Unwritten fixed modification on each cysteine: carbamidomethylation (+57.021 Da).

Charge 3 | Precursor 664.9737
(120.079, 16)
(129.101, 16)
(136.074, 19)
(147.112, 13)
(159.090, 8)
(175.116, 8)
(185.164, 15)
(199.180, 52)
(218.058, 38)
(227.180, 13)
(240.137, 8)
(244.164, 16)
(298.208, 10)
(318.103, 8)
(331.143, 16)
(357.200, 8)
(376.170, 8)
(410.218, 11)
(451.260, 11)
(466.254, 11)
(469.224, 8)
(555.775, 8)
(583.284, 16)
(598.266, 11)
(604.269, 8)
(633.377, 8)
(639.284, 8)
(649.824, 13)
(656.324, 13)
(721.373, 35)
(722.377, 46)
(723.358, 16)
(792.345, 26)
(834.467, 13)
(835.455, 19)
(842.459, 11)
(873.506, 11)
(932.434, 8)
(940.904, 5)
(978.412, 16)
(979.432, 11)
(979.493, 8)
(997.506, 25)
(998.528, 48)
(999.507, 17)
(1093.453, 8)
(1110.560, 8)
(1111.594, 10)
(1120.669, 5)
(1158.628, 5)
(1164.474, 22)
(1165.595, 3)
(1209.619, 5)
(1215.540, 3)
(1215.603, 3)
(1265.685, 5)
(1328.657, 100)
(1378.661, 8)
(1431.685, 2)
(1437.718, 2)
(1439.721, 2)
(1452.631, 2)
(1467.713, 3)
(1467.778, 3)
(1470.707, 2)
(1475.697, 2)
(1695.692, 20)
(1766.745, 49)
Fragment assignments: 199.180: a2, 1766.745: y15, 792.345: y6, 1164.474: y9, 1695.692: y14, 136.074: imm Y, 978.412: y7, 227.180: b2, 598.266: y4, 298.208: b3, 159.090: imm W, 175.116: y1, 469.224: y3, 639.284: y10++, 1093.453: y8
Shortlist:
  LLASDDTIADWGHEYMR, probability 99%
Modified residues: none | Precursor mass error: -2.7 ppm | Neutral mass: 1991.899 Da | Order not shown by the fragments: S4-T7, G12-H13, Y15-M16

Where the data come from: The sample was digested using trypsin. The peptides were measured on TripleTOF 6600+.